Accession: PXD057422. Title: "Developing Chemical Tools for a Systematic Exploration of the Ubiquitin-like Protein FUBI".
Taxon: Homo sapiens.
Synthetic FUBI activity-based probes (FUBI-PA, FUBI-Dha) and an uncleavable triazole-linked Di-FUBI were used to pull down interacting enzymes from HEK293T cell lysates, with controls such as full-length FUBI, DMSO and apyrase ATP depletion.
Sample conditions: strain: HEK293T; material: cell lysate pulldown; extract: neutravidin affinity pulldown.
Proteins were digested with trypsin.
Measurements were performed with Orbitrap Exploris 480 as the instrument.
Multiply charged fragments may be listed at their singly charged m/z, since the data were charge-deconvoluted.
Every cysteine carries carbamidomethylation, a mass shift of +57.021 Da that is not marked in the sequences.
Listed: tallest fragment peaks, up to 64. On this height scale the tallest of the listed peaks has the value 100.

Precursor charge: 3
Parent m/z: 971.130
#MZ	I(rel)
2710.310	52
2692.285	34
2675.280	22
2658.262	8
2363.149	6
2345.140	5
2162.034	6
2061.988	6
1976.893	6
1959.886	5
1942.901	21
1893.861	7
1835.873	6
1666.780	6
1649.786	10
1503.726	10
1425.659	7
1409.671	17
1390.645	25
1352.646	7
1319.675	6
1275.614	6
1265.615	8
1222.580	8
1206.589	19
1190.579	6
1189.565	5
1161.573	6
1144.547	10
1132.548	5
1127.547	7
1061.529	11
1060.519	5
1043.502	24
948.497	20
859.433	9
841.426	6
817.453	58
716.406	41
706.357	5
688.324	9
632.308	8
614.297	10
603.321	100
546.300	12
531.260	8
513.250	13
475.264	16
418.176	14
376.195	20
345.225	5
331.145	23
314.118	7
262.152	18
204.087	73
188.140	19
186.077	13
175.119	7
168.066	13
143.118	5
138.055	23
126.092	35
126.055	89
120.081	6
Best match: no peptide assigned